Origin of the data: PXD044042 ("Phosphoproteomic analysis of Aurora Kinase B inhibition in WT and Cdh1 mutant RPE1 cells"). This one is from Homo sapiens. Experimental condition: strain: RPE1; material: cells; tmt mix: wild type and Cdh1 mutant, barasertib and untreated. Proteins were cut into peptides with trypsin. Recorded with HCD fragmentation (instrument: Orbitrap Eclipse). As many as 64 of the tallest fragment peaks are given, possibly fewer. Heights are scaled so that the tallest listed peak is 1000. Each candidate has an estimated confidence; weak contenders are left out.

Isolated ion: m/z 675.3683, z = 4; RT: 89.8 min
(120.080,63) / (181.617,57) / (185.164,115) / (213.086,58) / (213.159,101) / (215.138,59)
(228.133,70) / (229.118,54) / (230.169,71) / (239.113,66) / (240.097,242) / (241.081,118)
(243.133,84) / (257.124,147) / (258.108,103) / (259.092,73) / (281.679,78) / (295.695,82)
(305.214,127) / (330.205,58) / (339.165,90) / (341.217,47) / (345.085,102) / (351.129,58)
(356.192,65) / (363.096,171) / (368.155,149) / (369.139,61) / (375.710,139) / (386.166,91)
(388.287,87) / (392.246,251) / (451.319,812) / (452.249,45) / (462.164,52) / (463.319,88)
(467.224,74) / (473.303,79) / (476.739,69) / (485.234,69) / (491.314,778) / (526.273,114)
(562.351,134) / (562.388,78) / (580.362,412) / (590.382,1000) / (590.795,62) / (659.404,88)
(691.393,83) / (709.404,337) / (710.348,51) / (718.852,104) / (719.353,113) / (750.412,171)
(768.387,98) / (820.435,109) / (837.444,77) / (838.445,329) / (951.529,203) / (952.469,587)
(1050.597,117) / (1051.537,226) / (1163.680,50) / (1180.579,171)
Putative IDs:
1. [TMTpro]-SVVC[Carbamidomethyl]SDVEQQVIVIEEEK[TMTpro] (0.99)
Molecular formula: C104[13C]14H198N24[15N]4O40S; Calculated monoisotopic mass: 2697.4392 Da; Error: +1.8 ppm; Bond coverage: 15 of 17; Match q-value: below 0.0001; Protein: Probable ATP-dependent RNA helicase DDX46 (DDX46, Q7L014); Protein positions: 587-604; Order taken from the database: Q9-V11
Matched peaks: 451.319 y1 | 580.362 y2 | 709.404 y3 | 838.445 y4 | 951.529 y5 | 1050.597 y6 | 1163.680 y7 | 392.246 b1 | 491.314 b2 | 590.382 b3 | 750.412 b4 | 837.444 b5 | 952.469 b6 | 1051.537 b7 | 1180.579 b8 | 562.351 y2-H2O | 281.679 y2-H2O++ | 691.393 y3-H2O | 820.435 y4-H2O | 473.303 b2-H2O | 463.319 a2 | 562.388 a3 | 185.164 internal-VI-CO | 213.159 internal-VI | 215.138 internal-IE-CO | 228.133 internal-QV | 229.118 internal-VE | 240.097 internal-EQ-H2O | 241.081 internal-EE-H2O | 243.133 internal-IE | 257.124 internal-QQ | 258.108 internal-EQ | 259.092 internal-EE | 341.217 internal-QVI | 345.085 internal-C[Carbamidomethyl]SD-H2O | 356.192 internal-QQV | 363.096 internal-C[Carbamidomethyl]SD | 368.155 internal-EQQ-H2O | 386.166 internal-EQQ | 462.164 internal-VC[Carbamidomethyl]SD | 485.234 internal-VEQQ | 305.214 tag ion